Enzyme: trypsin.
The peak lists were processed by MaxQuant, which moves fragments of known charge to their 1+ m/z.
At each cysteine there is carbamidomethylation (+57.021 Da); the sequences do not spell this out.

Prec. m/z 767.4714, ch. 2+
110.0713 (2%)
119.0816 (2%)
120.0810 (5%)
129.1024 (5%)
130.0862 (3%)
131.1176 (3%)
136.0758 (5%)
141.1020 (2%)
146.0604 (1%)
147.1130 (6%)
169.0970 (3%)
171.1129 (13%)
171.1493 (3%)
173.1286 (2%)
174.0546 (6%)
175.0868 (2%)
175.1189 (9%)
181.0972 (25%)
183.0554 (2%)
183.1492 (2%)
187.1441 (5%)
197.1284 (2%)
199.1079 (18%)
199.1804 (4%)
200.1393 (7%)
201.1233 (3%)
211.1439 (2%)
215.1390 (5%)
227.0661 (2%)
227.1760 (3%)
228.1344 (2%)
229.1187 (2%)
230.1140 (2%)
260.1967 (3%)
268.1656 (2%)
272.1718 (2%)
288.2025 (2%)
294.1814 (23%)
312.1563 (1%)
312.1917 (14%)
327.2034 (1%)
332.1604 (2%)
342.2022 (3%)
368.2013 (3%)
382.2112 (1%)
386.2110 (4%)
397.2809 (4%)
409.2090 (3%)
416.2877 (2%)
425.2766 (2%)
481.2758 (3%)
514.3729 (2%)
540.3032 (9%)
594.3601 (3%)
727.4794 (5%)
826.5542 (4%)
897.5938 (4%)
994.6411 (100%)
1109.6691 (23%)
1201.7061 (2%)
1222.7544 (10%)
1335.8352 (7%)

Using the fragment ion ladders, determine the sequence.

Charge 2+ and m/z 767.4714 put the neutral mass of the precursor at 1532.928 Da.

y ladder, starting at 19.018 for water plus a proton, read from the C-terminus:
y1 175.1189: +156.1011 = R
y2 288.2025: +113.0836 = L/I
y4 514.3729: +226.1704 = maybe L/I + L/I
y6 727.4794: +213.1065 = a gap that fits G + R, or N + V (order open)
y7 826.5542: +99.0748 = V
y8 897.5938: +71.0396 = A
y9 994.6411: +97.0473 = P
y10 1109.6691: +115.0280 = D
y11 1222.7544: +113.0853 = L/I
y12 1335.8352: +113.0808 = L/I
Step from the last y ion to MH+: 198.10 = a gap that fits P + T (order open)

Beginning at a proton (1.007), read the b ions from the N-terminus:
b2 199.1079: +198.1006 = a gap that fits P + T (order open)
b3 312.1917: +113.0838 = L/I
b4 425.2766: +113.0849 = L/I
b5 540.3032: +115.0266 = D

That gives [198.1006 Da]LLDPAV[213.1065 Da][226.1704 Da]LR; these steps do not settle the rest. Each L may be isoleucine.

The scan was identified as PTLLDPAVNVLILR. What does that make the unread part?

- PT: calculated 198.100, observed 198.1006
- NV: calculated 213.111, observed 213.1065
- LI: calculated 226.168, observed 226.1704
Whole peptide: calculated 1532.929 Da, measured 1532.928.

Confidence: 99%
Identified fragments: y1 (175.1189); y2 (288.2025); y4 (514.3729); y6 (727.4794); y7 (826.5542); y8 (897.5938); y9 (994.6411); y10 (1109.6691); y11 (1222.7544); y12 (1335.8352); b2 (199.1079); b3 (312.1917); b4 (425.2766); b5 (540.3032); b2-H2O (181.0972); b3-H2O (294.1814); a2 (171.1129); a4 (397.2809); internal PA-CO (141.1020); internal PA (169.0970); internal TL-CO (187.1441); internal TL-H2O (197.1284); internal LL-CO (199.1804); internal LD-CO (201.1233); internal TL (215.1390); internal LL (227.1760); internal LD (229.1187); internal PAV (268.1656); internal NVL (327.2034); internal LLD (342.2022); internal PAVN (382.2112); internal PAVNV (481.2758); internal PAVNVL (594.3601)